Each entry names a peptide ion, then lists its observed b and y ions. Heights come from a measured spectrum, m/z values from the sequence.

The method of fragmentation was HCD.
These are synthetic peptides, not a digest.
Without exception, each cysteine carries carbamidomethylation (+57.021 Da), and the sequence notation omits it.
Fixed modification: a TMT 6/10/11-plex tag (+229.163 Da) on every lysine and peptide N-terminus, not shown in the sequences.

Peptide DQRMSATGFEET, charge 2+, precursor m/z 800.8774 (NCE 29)
  mass:741.348 | y:100 | id:b(11)²⁺
  mass:676.827 | y:93 | id:b(10)²⁺
  mass:345.197 | y:62 | id:b(1)
  mass:612.306 | y:31 | id:b(9)²⁺
  mass:1256.558 | y:23 | id:y(11)
  mass:538.771 | y:15 | id:b(8)²⁺
  mass:510.261 | y:9 | id:b(7)²⁺
  mass:120.066 | y:8 | id:y(1)
  mass:459.737 | y:7 | id:b(6)²⁺
  mass:1076.536 | y:5 | id:b(8)
  mass:1352.647 | y:5 | id:b(10)
  mass:629.357 | y:4 | id:b(3)
  mass:918.466 | y:4 | id:b(6)
  mass:1223.604 | y:4 | id:b(9)
  mass:249.108 | y:3 | id:y(2)
  mass:473.256 | y:3 | id:b(2)
  mass:378.151 | y:2 | id:y(3)
  mass:683.288 | y:2 | id:y(6)
  mass:760.397 | y:2 | id:b(4)
  mass:847.429 | y:2 | id:b(5)
  mass:1019.514 | y:2 | id:b(7)

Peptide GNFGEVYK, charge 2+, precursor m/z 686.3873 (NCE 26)
  mass:638.407 | y:100 | id:y(3)
  mass:833.435 | y:88 | id:b(6)
  mass:734.367 | y:85 | id:b(5)
  mass:539.339 | y:81 | id:y(2)
  mass:376.276 | y:76 | id:y(1)
  mass:824.472 | y:76 | id:y(5)
  mass:996.499 | y:55 | id:b(7)
  mass:401.235 | y:51 | id:b(2)
  mass:548.303 | y:47 | id:b(3)
  mass:971.540 | y:37 | id:y(6)
  mass:287.192 | y:19 | id:b(1)
  mass:1085.583 | y:18 | id:y(7)
  mass:605.324 | y:9 | id:b(4)

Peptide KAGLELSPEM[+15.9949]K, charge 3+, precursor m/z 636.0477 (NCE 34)
  mass:579.368 | y:100 | id:b(7)²⁺
  mass:479.310 | y:95 | id:b(5)²⁺
  mass:535.852 | y:62 | id:b(6)²⁺
  mass:375.207 | y:36 | id:y(4)²⁺
  mass:749.406 | y:24 | id:y(4)
  mass:414.789 | y:17 | id:b(4)²⁺
  mass:376.276 | y:16 | id:y(1)
  mass:523.311 | y:10 | id:y(2)
  mass:358.247 | y:9 | id:b(3)²⁺
  mass:418.723 | y:9 | id:y(5)²⁺
  mass:692.416 | y:9 | id:b(9)²⁺
  mass:836.439 | y:9 | id:y(5)
  mass:1157.729 | y:9 | id:b(7)
  mass:957.613 | y:8 | id:b(5)
  mass:652.354 | y:6 | id:y(3)
  mass:1070.697 | y:6 | id:b(6)
  mass:294.218 | y:4 | id:b(1)²⁺
  mass:329.736 | y:4 | id:b(2)²⁺
  mass:587.428 | y:4 | id:b(1)
  mass:949.523 | y:4 | id:y(6)
  mass:828.571 | y:3 | id:b(4)
  mass:627.895 | y:2 | id:b(8)²⁺
  mass:715.487 | y:2 | id:b(3)
  mass:658.465 | y:1 | id:b(2)
  mass:765.934 | y:1 | id:b(10)²⁺

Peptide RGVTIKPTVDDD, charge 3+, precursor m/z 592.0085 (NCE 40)
  mass:557.379 | y:100 | id:b(6)²⁺
  mass:249.072 | y:29 | id:y(2)
  mass:656.429 | y:26 | id:b(8)²⁺
  mass:134.045 | y:21 | id:y(1)
  mass:386.271 | y:21 | id:b(1)
  mass:322.208 | y:15 | id:b(4)²⁺
  mass:756.493 | y:15 | id:b(5)
  mass:661.268 | y:12 | id:y(6)
  mass:378.750 | y:11 | id:b(5)²⁺
  mass:643.409 | y:11 | id:b(4)
  mass:222.150 | y:10 | id:b(2)²⁺
  mass:763.477 | y:10 | id:b(10)²⁺
  mass:364.099 | y:9 | id:y(3)
  mass:605.905 | y:6 | id:b(7)²⁺
  mass:193.639 | y:5 | id:b(1)²⁺

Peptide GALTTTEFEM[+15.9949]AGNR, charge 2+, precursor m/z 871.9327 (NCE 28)
  mass:471.313 | y:100 | id:b(3)
  mass:903.498 | y:93 | id:b(7)
  mass:358.229 | y:91 | id:b(2)
  mass:1179.609 | y:59 | id:b(9)
  mass:572.361 | y:58 | id:b(4)
  mass:175.119 | y:48 | id:y(1)
  mass:564.256 | y:39 | id:y(5)
  mass:774.456 | y:32 | id:b(6)
  mass:673.408 | y:30 | id:b(5)
  mass:1050.567 | y:29 | id:b(8)
  mass:287.192 | y:27 | id:b(1)
  mass:417.220 | y:26 | id:y(4)
  mass:1272.552 | y:23 | id:y(11)
  mass:1171.505 | y:17 | id:y(10)
  mass:346.183 | y:16 | id:y(3)
  mass:1070.457 | y:13 | id:y(9)
  mass:1326.645 | y:11 | id:b(10)
  mass:1456.674 | y:9 | id:y(13)
  mass:289.162 | y:7 | id:y(2)

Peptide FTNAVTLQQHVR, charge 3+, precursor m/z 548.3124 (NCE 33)
  mass:663.366 | y:100 | id:b(4)
  mass:592.329 | y:58 | id:b(3)
  mass:881.495 | y:53 | id:y(7)
  mass:667.363 | y:48 | id:y(5)
  mass:539.305 | y:30 | id:y(4)
  mass:780.448 | y:27 | id:y(6)
  mass:762.435 | y:24 | id:b(5)
  mass:411.246 | y:18 | id:y(3)
  mass:863.482 | y:16 | id:b(6)
  mass:175.119 | y:14 | id:y(1)
  mass:274.187 | y:11 | id:y(2)
  mass:441.251 | y:11 | id:y(7)²⁺
  mass:390.727 | y:8 | id:y(6)²⁺
  mass:478.286 | y:8 | id:b(2)
  mass:377.239 | y:5 | id:b(1)
  mass:980.564 | y:4 | id:y(8)
  mass:206.127 | y:3 | id:y(3)²⁺
  mass:334.185 | y:3 | id:y(5)²⁺
  mass:976.567 | y:3 | id:b(7)
  mass:490.785 | y:2 | id:y(8)²⁺
  mass:685.375 | y:1 | id:b(10)²⁺
  mass:1104.625 | y:1 | id:b(8)
  mass:1232.684 | y:1 | id:b(9)

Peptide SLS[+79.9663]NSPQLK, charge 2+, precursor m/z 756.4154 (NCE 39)
  mass:376.276 | y:100 | id:y(1)
  mass:714.471 | y:71 | id:y(4)
  mass:317.202 | y:70 | id:b(1)
  mass:489.360 | y:30 | id:y(2)
  mass:430.286 | y:26 | id:b(2)
  mass:801.503 | y:14 | id:y(5)
  mass:915.546 | y:8 | id:y(6)

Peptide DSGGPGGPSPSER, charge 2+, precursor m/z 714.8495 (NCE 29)
  mass:345.197 | y:100 | id:b(1)
  mass:175.119 | y:95 | id:y(1)
  mass:700.346 | y:56 | id:b(6)
  mass:1084.502 | y:49 | id:y(12)
  mass:941.453 | y:43 | id:b(9)
  mass:546.272 | y:41 | id:b(4)
  mass:757.368 | y:41 | id:b(7)
  mass:1254.580 | y:26 | id:b(12)
  mass:432.229 | y:24 | id:b(2)
  mass:488.246 | y:24 | id:y(4)
  mass:489.251 | y:21 | id:b(3)
  mass:672.331 | y:18 | id:y(6)
  mass:883.427 | y:17 | id:y(9)
  mass:729.353 | y:16 | id:y(7)
  mass:997.470 | y:16 | id:y(11)
  mass:940.448 | y:9 | id:y(10)
  mass:304.162 | y:7 | id:y(2)
  mass:1125.537 | y:5 | id:b(11)
  mass:786.374 | y:4 | id:y(8)
  mass:391.194 | y:3 | id:y(3)
  mass:643.325 | y:3 | id:b(5)

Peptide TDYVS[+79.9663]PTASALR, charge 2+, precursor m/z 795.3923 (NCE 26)
  mass:715.410 | y:100 | id:y(7)
  mass:446.245 | y:55 | id:b(2)
  mass:175.119 | y:31 | id:y(1)
  mass:708.377 | y:17 | id:b(4)
  mass:609.308 | y:16 | id:b(3)
  mass:331.218 | y:10 | id:b(1)
  mass:517.309 | y:9 | id:y(5)
  mass:1144.540 | y:6 | id:y(10)
  mass:288.203 | y:5 | id:y(2)
  mass:359.240 | y:5 | id:y(3)
  mass:882.408 | y:2 | id:y(8)

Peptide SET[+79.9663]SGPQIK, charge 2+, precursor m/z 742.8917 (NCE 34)
  mass:376.276 | y:100 | id:y(1)
  mass:858.525 | y:73 | id:y(6)
  mass:446.245 | y:47 | id:b(2)
  mass:714.471 | y:38 | id:y(4)
  mass:771.493 | y:37 | id:y(5)
  mass:489.360 | y:25 | id:y(2)
  mass:317.202 | y:22 | id:b(1)
  mass:771.312 | y:8 | id:b(5)
  mass:1109.508 | y:6 | id:b(8)
  mass:617.418 | y:4 | id:y(3)
  mass:627.259 | y:4 | id:b(3)
  mass:996.424 | y:3 | id:b(7)
  mass:1039.539 | y:3 | id:y(7)